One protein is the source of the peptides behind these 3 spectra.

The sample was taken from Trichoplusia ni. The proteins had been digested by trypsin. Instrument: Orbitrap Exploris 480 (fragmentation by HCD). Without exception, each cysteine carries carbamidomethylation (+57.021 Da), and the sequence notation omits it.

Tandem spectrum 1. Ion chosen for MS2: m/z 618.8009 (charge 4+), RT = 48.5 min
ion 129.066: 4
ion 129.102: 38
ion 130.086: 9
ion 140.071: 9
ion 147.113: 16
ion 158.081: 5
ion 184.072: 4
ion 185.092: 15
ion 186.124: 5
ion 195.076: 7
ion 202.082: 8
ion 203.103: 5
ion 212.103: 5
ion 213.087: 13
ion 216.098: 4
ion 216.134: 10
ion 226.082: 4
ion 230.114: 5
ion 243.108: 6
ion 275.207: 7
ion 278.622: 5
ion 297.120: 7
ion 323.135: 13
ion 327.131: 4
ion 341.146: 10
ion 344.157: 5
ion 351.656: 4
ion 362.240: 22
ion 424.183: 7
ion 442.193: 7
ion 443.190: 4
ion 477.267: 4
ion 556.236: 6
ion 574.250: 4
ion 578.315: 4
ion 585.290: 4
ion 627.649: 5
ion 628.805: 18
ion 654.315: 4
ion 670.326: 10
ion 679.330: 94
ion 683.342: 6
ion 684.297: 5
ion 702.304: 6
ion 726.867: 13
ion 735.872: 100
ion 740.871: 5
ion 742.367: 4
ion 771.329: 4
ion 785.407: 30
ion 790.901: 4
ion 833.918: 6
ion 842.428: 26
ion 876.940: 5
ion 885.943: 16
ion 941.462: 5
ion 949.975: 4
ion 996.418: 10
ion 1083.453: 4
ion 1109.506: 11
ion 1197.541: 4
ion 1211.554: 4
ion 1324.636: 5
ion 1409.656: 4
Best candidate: ETQTNQSNVLTSRFCQTDSKK
Conf.: almost certain
Fragment matches:
147.113,y1+
275.207,y2+
362.240,y3+
477.267,y4+
578.315,y5+
585.290,y9++
628.805,y10++
679.330,y11++
735.872,y12++
785.407,y13++
842.428,y14++
885.943,y15++
949.975,y16++
574.250,b5+
702.304,b6+
129.102,y1-H2O+
130.086,y1-NH3+
670.326,y11-H2O++
726.867,y12-H2O++
833.918,y14-NH3++
876.940,y15-H2O++
941.462,y16-NH3++
213.087,b2-H2O+
341.146,b3-H2O+
442.193,b4-H2O+
556.236,b5-H2O+
684.297,b6-H2O+
771.329,b7-H2O+
203.103,a2+
184.072,int. SN-H2O
202.082,int. SN
212.103,int. TQ-H2O
216.098,int. TN
216.134,int. SK
230.114,int. TQ
243.108,int. NQ
344.157,int. QTN

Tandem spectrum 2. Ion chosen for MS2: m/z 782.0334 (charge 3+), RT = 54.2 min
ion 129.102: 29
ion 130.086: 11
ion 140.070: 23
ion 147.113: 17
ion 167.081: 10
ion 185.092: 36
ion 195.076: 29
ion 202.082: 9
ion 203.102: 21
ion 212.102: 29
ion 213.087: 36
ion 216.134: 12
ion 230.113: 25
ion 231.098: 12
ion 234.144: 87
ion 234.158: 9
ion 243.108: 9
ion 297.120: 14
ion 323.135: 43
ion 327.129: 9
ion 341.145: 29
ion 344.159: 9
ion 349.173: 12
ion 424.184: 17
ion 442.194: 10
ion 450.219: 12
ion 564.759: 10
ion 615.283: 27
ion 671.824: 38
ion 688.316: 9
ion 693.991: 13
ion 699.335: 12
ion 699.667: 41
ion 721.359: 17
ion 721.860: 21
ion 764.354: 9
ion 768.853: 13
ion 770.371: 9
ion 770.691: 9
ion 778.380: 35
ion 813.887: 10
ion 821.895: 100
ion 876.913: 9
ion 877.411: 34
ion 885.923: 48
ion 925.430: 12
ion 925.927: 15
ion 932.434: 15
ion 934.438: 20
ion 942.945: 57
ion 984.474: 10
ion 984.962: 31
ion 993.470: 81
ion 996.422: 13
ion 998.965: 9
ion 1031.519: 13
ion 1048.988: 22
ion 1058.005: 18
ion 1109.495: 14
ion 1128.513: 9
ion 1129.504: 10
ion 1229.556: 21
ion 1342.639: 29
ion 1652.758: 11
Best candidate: ETQTNQSNVLTSRFCQTDSK
Conf.: almost certain
Fragment matches:
147.113,y1+
234.144,y2+
349.173,y3+
450.219,y4+
1128.513,y9+
564.759,y9++
1229.556,y10+
615.283,y10++
1342.639,y11+
671.824,y11++
721.359,y12++
778.380,y13++
821.895,y14++
885.923,y15++
942.945,y16++
993.470,y17++
231.098,b2+
129.102,y1-H2O+
130.086,y1-NH3+
216.134,y2-H2O+
876.913,y15-H2O++
877.411,y15-NH3++
934.438,y16-NH3++
984.474,y17-H2O++
984.962,y17-NH3++
1048.988,y18-NH3++
213.087,b2-H2O+
341.145,b3-H2O+
442.194,b4-H2O+
203.102,a2+
202.082,int. SN
212.102,int. TQ-H2O
230.113,int. TQ
243.108,int. NQ
344.159,int. QTN
721.860,y12++ isotope

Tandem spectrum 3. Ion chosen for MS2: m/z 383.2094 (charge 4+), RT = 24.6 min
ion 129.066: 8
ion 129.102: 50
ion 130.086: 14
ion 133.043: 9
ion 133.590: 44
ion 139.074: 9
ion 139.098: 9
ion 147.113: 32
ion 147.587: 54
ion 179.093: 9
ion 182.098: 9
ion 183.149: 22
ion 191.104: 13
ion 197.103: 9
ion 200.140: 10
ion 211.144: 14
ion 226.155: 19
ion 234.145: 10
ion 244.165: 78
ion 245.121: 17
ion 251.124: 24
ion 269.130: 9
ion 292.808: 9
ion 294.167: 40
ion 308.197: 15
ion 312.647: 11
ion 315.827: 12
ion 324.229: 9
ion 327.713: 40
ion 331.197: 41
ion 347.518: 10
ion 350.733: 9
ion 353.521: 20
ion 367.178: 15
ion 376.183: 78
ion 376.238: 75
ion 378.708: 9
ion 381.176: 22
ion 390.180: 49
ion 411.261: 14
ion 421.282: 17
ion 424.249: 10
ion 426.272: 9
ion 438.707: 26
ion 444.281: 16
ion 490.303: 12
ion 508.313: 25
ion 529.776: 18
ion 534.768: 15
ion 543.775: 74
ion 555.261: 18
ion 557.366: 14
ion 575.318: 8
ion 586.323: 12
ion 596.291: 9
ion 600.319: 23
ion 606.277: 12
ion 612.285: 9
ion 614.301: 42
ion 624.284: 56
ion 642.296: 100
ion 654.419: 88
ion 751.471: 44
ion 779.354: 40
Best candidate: RHSSSSHPPILSPK
Conf.: almost certain
Fragment matches:
147.113,y1+
244.165,y2+
331.197,y3+
444.281,y4+
557.366,y5+
654.419,y6+
327.713,y6++
751.471,y7+
376.238,y7++
575.318,y11++
294.167,b2+
147.587,b2++
191.104,b3++
555.261,b5+
642.296,b6+
779.354,b7+
390.180,b7++
438.707,b8++
292.808,b8+++
543.775,b10++
600.319,b11++
129.102,y1-H2O+
130.086,y1-NH3+
226.155,y2-H2O+
426.272,y4-H2O+
139.074,b2-NH3++
182.098,b3-H2O++
269.130,b5-H2O++
624.284,b6-H2O+
312.647,b6-H2O++
381.176,b7-H2O++
534.768,b10-H2O++
614.301,a6+
378.708,precursor-H2O++++
183.149,int. PI-CO
211.144,int. PI
308.197,int. PPI
324.229,int. PIL
411.261,int. PILS
421.282,int. PPIL
508.313,int. PPILS

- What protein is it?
  Uncharacterized protein LOC113498449 (LOC113498449, A0A7E5W0W7).